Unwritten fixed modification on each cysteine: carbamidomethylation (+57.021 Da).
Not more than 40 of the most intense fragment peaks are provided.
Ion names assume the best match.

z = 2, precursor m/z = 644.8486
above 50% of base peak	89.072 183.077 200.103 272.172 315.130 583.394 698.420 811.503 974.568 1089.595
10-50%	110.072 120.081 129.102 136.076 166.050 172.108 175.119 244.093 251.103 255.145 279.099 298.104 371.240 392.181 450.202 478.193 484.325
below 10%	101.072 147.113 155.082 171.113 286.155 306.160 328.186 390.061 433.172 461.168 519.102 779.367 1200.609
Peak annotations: 175.119 (y1), 272.172 (y2), 371.240 (y3), 484.325 (y4), 583.394 (y5), 698.420 (y6), 811.503 (y7), 974.568 (y8), 1089.595 (y9), 200.103 (b2), 315.130 (b3), 478.193 (b4), 255.145 (y2-NH3), 183.077 (b2-NH3), 298.104 (b3-NH3), 461.168 (b4-NH3), 172.108 (a2), 450.202 (a4), 244.093 (int(QD)), 251.103 (int(DY-CO)), 279.099 (int(DY)), 328.186 (int(IDV)), 392.181 (int(DYI)), 101.072 (Imm-Q), 136.076 (Imm-Y)
Matches:
  AQDYIDVIVPR, 99%
Formula: C58H93N15O18; Theoretical neutral mass: 1287.6823 Da; Mass error: +0.3 ppm; Share of listed intensity explained: 82%; Measured neutral mass: 1287.683 Da

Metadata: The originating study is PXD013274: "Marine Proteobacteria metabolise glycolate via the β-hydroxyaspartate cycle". The sample was taken from Paracoccus denitrificans PD1222. Experimental condition: strain: PD1222; material: cells; time: mid-exponential phase; extract: SDS lysate, tryptic peptides (SP3). Cleaved with trypsin. Instrument used: Q Exactive.